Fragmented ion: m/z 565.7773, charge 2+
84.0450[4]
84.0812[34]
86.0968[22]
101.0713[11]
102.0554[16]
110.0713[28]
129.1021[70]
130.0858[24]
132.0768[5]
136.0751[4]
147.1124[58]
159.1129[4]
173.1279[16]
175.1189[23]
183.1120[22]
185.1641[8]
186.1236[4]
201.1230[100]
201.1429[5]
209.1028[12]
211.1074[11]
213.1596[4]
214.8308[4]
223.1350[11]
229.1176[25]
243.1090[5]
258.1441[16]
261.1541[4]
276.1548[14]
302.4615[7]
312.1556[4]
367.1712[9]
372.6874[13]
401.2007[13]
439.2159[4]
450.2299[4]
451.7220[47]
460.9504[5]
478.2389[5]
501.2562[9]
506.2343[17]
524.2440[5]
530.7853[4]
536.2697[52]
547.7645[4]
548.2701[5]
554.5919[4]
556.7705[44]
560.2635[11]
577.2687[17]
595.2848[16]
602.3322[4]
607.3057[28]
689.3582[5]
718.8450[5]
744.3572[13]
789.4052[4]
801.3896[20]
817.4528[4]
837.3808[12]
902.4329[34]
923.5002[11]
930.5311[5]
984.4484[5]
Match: EVTGHAPYEK (prob. 0.99)
Mods: none | Monoisotopic mass: 1129.5404 Da | Error: -0.3 ppm | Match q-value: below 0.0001 | Precursor neutral mass: 1129.540 Da | Residues the ladder does not order: none
Fragment matches: 147.1124 = y1 +K, 276.1548 = y2 +E, 439.2159 = y3 +Y, 536.2697 = y4 +P, 607.3057 = y5 +A, 744.3572 = y6 +H, 372.6874 = y6(2+), 801.3896 = y7 +G, 401.2007 = y7(2+), 902.4329 = y8 +T, 451.7220 = y8(2+), 501.2562 = y9(2+) +V, 229.1176 = b2 +EV, 524.2440 = b5 +TGH, 595.2848 = b6 +A, 984.4484 = b9 +PYE, 129.1021 = y1-18, 130.0858 = y1-17, 258.1441 = y2-18, 211.1074 = b2-18, 312.1556 = b3-18, 506.2343 = b5-18, 577.2687 = b6-18, 837.3808 = b8-18, 102.0554 = a1, 201.1230 = a2, 556.7705 = p-18(2+), 209.1028 = internal HA, 367.1712 = internal TGHA, 84.0450 = imm. E-18, 84.0812 = imm. K-17, 110.0713 = imm. H, 136.0751 = imm. Y

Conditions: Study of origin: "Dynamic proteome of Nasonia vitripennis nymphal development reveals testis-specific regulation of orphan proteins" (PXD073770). The sample material stems from Nasonia vitripennis. enzyme=trypsin. What were the spectra measured on? Q Exactive HF.